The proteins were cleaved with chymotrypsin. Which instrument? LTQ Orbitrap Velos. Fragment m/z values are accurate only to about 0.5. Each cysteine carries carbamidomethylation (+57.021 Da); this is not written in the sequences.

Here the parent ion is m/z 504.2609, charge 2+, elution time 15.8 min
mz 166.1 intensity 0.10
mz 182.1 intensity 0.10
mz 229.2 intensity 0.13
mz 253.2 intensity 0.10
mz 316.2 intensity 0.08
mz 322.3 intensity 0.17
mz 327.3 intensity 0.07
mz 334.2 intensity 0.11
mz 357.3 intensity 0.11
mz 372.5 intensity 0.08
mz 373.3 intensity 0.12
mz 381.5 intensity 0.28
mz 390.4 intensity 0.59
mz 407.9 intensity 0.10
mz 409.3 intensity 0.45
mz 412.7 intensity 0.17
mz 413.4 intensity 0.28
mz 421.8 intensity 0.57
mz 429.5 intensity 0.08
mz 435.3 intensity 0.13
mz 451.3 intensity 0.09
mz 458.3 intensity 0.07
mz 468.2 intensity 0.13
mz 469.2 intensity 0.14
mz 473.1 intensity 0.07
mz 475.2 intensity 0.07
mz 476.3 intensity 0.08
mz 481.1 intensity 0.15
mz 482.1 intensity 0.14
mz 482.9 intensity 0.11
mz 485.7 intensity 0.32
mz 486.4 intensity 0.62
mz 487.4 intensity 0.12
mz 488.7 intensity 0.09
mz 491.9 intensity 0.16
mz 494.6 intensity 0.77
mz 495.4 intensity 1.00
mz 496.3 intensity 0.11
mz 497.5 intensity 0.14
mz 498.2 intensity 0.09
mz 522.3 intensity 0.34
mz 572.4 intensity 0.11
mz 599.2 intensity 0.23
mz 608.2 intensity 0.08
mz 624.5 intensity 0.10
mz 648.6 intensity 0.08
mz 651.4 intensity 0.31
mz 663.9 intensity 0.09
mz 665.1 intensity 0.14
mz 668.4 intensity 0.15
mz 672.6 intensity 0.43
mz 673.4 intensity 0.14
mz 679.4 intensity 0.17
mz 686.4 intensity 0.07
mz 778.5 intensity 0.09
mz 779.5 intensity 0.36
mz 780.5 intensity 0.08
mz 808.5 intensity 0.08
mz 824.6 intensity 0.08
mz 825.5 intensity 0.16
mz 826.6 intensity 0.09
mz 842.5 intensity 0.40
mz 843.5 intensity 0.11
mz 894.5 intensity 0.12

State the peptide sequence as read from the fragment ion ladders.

Precursor m/z = 504.2609, charge = 2+, neutral mass = 1006.507 Da.

y-ion series, C-terminus onward, starting at 19.018 (water plus a proton):
y1 166.1: +147.1 = F
y2 322.3: +156.2 = R
y3 409.3: +87.0 = S
y4 522.3: +113.0 = L/I
y5 651.4: +129.1 = E
y6 779.5: +128.1 = K/Q
y7 894.5: +115.0 = D
From: last y ion; to: whole peptide (MH+); difference: 113.0 = L/I

The b ions, taken from the N-terminus, build up from a proton (1.007):
b2 229.2: +228.2 = possibly D + L/I, or E + V, or M + P, or N + N (order not shown)
b3 357.3: +128.1 = K/Q
b4 486.4: +129.1 = E
b5 599.2: +112.8 = L/I
b6 686.4: +87.2 = S
b7 842.5: +156.1 = R
(MH+ - H2O) less the final b ion: 147.0 = F

IDQELSRF is the matched peptide, and its calculated mass is 1006.508 Da. The masses do not tell L from I or K from Q, so that choice is not read from the ladders.

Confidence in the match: 99%
Marked peaks: 166.1 = y1, 229.2 = b2, 322.3 = y2, 357.3 = b3, 390.4 = y6++, 409.3 = y3, 421.8 = b7++, 458.3 = a4, 469.2 = b4-NH3, 486.4 = b4, 487.4 = b4 isotope, 495.4 = parent-H2O++, 522.3 = y4, 599.2 = b5, 651.4 = y5, 668.4 = b6-H2O, 686.4 = b6, 779.5 = y6, 780.5 = y6 isotope, 824.6 = b7-H2O, 825.5 = b7-NH3, 826.6 = b7-NH3 isotope, 842.5 = b7, 843.5 = b7 isotope, 894.5 = y7